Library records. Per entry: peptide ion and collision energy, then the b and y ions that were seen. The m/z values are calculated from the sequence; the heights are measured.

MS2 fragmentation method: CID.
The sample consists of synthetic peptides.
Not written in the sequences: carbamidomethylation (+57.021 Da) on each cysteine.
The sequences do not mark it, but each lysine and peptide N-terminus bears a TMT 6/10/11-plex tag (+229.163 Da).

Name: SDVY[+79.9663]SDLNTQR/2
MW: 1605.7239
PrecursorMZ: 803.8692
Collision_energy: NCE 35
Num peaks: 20
303.178 3 y2
317.202 4 b1
404.225 6 y3
432.229 30 b2
518.268 7 y4
531.298 9 b3
631.352 100 y5
645.772 1 y10++
746.379 33 y6
774.327 9 b4
833.411 6 y7
861.359 2 b5
976.386 91 b6
1076.441 7 y8
1089.470 10 b7
1175.509 29 y9
1203.513 10 b8
1290.536 6 y10
1304.561 1 b9
1432.620 6 b10

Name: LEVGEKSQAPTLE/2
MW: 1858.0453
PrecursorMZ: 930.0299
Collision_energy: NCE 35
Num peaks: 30
343.254 7 b1
459.245 13 y4
472.297 20 b2
530.282 5 y5
551.819 3 y8++
557.847 7 b6++
571.365 11 b3
601.363 12 b7++
616.340 1 y9++
628.387 13 b4
644.851 11 y10++
658.341 2 y6
665.393 82 b8++
694.385 2 y11++
700.911 100 b9++
745.373 2 y7
749.438 13 b10++
757.429 16 b5
758.906 8 y12++
799.961 84 b11++
856.503 86 b12++
1102.631 12 y8
1114.687 8 b6
1201.719 6 b7
1231.673 4 y9
1288.695 14 y10
1329.778 14 b8
1387.763 10 y11
1400.815 36 b9
1516.806 8 y12

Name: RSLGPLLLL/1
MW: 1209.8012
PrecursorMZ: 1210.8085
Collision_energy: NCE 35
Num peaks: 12
386.271 12 b1
473.303 5 b2
568.407 4 y5
586.387 10 b3
625.428 3 y6
643.409 10 b4
738.512 1 y7
740.462 3 b5
825.544 17 y8
853.546 16 b6
966.630 40 b7
1079.714 100 b8